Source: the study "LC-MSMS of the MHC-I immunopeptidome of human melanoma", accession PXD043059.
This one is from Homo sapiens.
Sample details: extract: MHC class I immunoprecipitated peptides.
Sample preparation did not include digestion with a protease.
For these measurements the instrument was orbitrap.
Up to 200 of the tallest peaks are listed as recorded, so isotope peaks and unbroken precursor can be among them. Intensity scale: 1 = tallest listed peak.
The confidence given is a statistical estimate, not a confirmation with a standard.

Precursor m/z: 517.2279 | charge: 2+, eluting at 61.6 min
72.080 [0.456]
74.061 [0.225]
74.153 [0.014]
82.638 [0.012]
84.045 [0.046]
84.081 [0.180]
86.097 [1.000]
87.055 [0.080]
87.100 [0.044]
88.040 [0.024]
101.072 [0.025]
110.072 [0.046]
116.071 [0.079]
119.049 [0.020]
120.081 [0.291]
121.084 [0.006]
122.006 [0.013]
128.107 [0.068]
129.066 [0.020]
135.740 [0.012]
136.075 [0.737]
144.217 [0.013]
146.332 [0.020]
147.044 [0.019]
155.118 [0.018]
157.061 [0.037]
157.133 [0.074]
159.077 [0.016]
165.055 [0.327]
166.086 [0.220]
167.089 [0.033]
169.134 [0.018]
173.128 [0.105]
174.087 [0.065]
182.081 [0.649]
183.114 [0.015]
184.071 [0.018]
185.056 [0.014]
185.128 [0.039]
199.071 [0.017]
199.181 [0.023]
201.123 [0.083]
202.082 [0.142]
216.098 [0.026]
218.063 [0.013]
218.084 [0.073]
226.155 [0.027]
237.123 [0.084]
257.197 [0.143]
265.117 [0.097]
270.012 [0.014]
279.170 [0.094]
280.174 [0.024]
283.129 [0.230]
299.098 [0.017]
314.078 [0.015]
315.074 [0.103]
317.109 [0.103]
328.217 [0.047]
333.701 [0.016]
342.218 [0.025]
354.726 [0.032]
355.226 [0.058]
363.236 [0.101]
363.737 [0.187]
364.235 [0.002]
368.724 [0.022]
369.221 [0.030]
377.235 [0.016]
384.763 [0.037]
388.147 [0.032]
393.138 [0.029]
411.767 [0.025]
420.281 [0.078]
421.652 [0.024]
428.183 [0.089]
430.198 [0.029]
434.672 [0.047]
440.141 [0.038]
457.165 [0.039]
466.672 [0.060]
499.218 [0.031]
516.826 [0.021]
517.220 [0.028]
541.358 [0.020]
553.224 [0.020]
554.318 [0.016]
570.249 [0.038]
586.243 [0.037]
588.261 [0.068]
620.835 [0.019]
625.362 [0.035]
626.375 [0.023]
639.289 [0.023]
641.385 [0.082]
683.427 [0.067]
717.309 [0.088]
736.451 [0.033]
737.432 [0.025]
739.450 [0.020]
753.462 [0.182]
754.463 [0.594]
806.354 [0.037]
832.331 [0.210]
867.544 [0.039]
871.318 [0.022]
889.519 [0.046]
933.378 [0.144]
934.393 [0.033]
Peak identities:
immonium T 74.061
immonium L/I 86.097
a_1 87.055
immonium L/I M+1 87.100
immonium D 88.040
immonium Y 136.075
a_2 174.087
y_1 182.081
b_2-H2O 184.071
b_2-NH3 185.056
b_2 202.082
y_2-H2O 265.117
y_2 283.129
b_3-H2O 299.098
b_3 317.109
y_3-H2O 428.183
b_4 430.198
b_5-H2O 499.218
b_6-H2O 570.249
b_6 588.261
Suggested sequence: NSDISAYTY, 0.99
Molecular formula: C45H64N10O18
Theoretical neutral mass: 1032.4400 Da
Share of listed intensity explained: 39%
From protein: Solute carrier family 12 member 4 (SLC12A4, Q9UP95)
Location: 915-923
Species: Homo sapiens
Stretches of unproven order: N1-S2, S5-A6